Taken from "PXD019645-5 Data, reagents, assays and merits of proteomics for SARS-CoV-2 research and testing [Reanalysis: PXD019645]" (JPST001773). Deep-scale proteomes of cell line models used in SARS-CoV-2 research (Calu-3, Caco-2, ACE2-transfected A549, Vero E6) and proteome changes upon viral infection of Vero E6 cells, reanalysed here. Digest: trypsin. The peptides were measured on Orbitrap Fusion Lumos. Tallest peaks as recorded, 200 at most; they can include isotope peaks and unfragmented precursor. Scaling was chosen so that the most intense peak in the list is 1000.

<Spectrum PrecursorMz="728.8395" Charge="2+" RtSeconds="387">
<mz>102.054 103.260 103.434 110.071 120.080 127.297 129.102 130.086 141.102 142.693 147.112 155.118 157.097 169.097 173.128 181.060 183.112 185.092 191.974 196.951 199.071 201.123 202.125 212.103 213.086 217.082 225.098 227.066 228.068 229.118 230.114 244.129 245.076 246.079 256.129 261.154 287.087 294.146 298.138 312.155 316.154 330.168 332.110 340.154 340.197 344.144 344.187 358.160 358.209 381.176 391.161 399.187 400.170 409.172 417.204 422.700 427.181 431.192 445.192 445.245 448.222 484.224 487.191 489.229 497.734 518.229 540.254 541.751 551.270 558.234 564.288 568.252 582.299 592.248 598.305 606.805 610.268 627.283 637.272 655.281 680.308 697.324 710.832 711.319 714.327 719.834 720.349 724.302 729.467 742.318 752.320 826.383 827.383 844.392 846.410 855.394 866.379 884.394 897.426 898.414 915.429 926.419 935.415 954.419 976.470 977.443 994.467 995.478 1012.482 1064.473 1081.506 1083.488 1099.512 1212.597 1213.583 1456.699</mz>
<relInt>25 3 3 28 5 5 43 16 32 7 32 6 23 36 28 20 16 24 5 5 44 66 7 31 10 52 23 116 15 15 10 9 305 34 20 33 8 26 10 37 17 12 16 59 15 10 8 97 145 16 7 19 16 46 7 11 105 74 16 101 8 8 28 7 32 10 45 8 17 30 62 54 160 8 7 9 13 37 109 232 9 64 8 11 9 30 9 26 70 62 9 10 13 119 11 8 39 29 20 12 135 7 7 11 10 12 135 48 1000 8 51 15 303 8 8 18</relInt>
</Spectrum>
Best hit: EDLSPAFDHSPNK (high)
Modifications: none; Molecular formula: C63H93N17O23; Monoisotopic mass: 1455.6630 Da; Explained intensity: 76%; Bond coverage: 10 of 12; Order not fixed by the main ion series: E1-D2, H9-S10
Assignments: 147.112 [y1]; 261.154 [y2]; 358.209 [y3]; 582.299 [y5]; 697.324 [y6]; 844.392 [y7]; 422.700 [y7++]; 915.429 [y8]; 1012.482 [y9]; 1099.512 [y10]; 1212.597 [y11]; 606.805 [y11++]; 245.076 [b2]; 358.160 [b3]; 445.192 [b4]; 129.102 [y1-H2O]; 130.086 [y1-NH3]; 244.129 [y2-NH3]; 340.197 [y3-H2O]; 564.288 [y5-H2O]; 826.383 [y7-H2O]; 897.426 [y8-H2O]; 994.467 [y9-H2O]; 497.734 [y9-H2O++]; 1081.506 [y10-H2O]; 541.751 [y10-NH3++]; 227.066 [b2-H2O]; 427.181 [b4-H2O]; 102.054 [a1]; 217.082 [a2]; 330.168 [a3]; 719.834 [parent-H2O++]; 141.102 [internal PA-CO]; 157.097 [internal SP-CO]; 169.097 [internal PA]; 173.128 [internal LS-CO]; 183.112 [internal LS-H2O]; 185.092 [internal SP]; 201.123 [internal LS]; 212.103 [internal PN]; 225.098 [internal HS]; 229.118 [internal DL]; 256.129 [internal SPA]; 431.192 [internal PAFD]; 487.191 [internal FDHS]; 568.252 [internal PAFDH]; 655.281 [internal PAFDHS]; 110.071 [Imm-H]; 120.080 [Imm-F]; 202.125 [internal LS M+1]; 228.068 [b2-H2O M+1]; 246.079 [b2 M+1]; 995.478 [y9-H2O M+1]